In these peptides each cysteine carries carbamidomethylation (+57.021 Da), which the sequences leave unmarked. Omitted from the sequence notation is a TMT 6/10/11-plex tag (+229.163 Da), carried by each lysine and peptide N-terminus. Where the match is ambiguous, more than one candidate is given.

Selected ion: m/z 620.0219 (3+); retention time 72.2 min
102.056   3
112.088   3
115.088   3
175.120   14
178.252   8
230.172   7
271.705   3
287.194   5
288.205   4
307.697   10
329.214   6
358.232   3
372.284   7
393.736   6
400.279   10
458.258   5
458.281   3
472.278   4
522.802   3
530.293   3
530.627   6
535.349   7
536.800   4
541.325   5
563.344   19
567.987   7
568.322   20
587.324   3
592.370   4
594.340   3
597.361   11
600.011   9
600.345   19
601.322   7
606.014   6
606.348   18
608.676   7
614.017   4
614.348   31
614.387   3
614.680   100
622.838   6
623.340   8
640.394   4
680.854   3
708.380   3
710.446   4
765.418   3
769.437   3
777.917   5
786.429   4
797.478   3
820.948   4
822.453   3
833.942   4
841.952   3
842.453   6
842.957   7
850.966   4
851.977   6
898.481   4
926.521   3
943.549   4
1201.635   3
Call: IRDLSEEEVNRLR
Conf.: very strong
Modified residues: only the fixed ones | Molecular formula: C75[13C]4H137N24[15N]O26 | Precursor error: +9.0 ppm | Matched intensity: 34% | Bond coverage: 6 of 12 | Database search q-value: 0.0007 | Protein's organism: Desulfitobacterium hafniense | Neutral mass: 1857.044 Da | Order not shown by the fragments: I1-D3, L4-E6, V9-R11
Fragment annotation: y1 = 175.12, y2 = 288.21, y5++ = 329.21, y6++ = 393.74, y7++ = 458.26, y10++ = 622.84, b3 = 614.39, b3++ = 307.70, b6 = 943.55, b6++ = 472.28, b7++ = 536.80, b8 = 1201.64, b8++ = 601.32, y4-NH3 = 541.33, y5-NH3 = 640.39, y6-NH3 = 769.44, y7-NH3 = 898.48, b3-NH3 = 597.36, b4-NH3 = 710.45, b5-NH3 = 797.48, b6-NH3 = 926.52, precursor-H2O+++ = 614.02, precursor-NH3+++ = 614.35, imm. E = 102.06, imm. R-NH3 = 112.09, intact tag = 230.17, y10++ M+1 = 623.34

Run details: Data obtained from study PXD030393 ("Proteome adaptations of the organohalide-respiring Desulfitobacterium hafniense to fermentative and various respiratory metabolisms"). Sample species: Desulfitobacterium hafniense DCB-2. Sample conditions: strain: DCB-2; material: cells; extract: OFF-Gel peptide fraction; fraction: 03. Proteolytic enzyme: trypsin. MS/MS on Orbitrap Fusion Lumos, fragmentation by HCD.